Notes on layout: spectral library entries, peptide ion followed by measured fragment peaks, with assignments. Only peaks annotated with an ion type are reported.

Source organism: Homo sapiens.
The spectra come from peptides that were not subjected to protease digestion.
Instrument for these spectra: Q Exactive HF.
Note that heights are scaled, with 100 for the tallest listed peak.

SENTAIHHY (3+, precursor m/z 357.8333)
84.045	22	imm. E-H2O
86.097	67	imm. L/I
87.056	27	imm. N
102.056	24	imm. E
110.072	59	imm. H
136.076	46	imm. Y
182.082	24	y1
188.103	25	internal NT-CO
189.087	81	a2
216.099	37	internal NT
217.082	27	b2
275.126	26	internal HH
319.141	100	y2
362.184	8	y6-H2O²⁺
456.200	47	y3
569.284	32	y4
640.323	32	y5
ID confidence: 99%

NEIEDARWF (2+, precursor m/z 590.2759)
86.097	96	imm. L/I
87.056	15	a1
102.055	9	imm. E
120.081	41	imm. F
159.092	20	imm. W
215.138	10	internal EI-CO
216.098	23	a2
226.082	18	b2-H2O
243.134	12	internal EI
244.093	46	b2
579.304	67	y4
694.330	43	y5
823.375	86	y6
936.456	100	y7
ID confidence: 99%

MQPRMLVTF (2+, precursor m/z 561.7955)
86.097	29	imm. L/I
104.053	37	imm. M
120.081	17	imm. F
166.087	31	y1
173.128	2	internal VT-CO
201.124	6	internal VT
243.080	10	b2-NH3
249.123	4	y2-H2O
260.107	16	b2
267.134	28	y2
597.354	6	internal PRMLV
698.404	9	internal PRMLVT
729.389	8	a6
757.388	22	b6
828.458	34	a7
845.464	3	y7-H2O
856.453	38	b7
863.482	100	y7
929.504	3	a8
939.491	2	b8-H2O
957.501	2	b8
ID confidence: 99%

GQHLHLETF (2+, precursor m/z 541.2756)
86.097	44	imm. L/I
102.055	8	imm. E
110.072	20	imm. H
120.081	36	imm. F
166.087	62	y1
169.061	14	b2-NH3
243.134	6	internal LE
249.123	9	y2-H2O
251.151	21	internal HL
267.134	56	y2
287.149	9	b5²⁺
305.136	10	b3-H2O
323.147	23	b3
436.231	21	b4
545.295	18	a5
573.291	38	b5
646.322	6	y5
658.380	38	a6
686.375	59	b6
787.422	19	a7
815.416	100	b7
878.455	14	y7-H2O
896.463	10	y7
898.455	28	b8-H2O
916.463	26	b8
ID confidence: 99%

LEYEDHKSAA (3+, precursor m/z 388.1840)
84.045	11	imm. E-H2O
84.081	8	imm. K-NH3
86.097	100	imm. L/I
90.056	5	y1
102.056	21	imm. E
110.072	4	imm. H
136.076	37	imm. Y
159.076	12	internal SA
161.092	6	y2
215.139	28	a2
243.134	13	b2
370.173	12	y7-H2O²⁺
376.222	5	y4
513.279	13	y5
628.307	14	y6
757.346	6	y7
920.411	38	y8
1031.445	24	y9-H2O
ID confidence: 99%

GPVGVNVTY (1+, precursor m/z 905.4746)
254.151	7	b3
271.140	5	internal GVN
283.129	7	y2
311.171	7	b4
315.166	7	internal NVT
370.210	22	internal VGVN
382.246	25	a5
410.241	31	b5
496.242	6	y4
507.257	48	b6-NH3
524.283	19	b6
595.356	9	a7
606.325	100	b7-NH3
623.351	63	b7
706.389	9	b8-H2O
707.376	10	b8-NH3
724.398	22	b8
ID confidence: 99%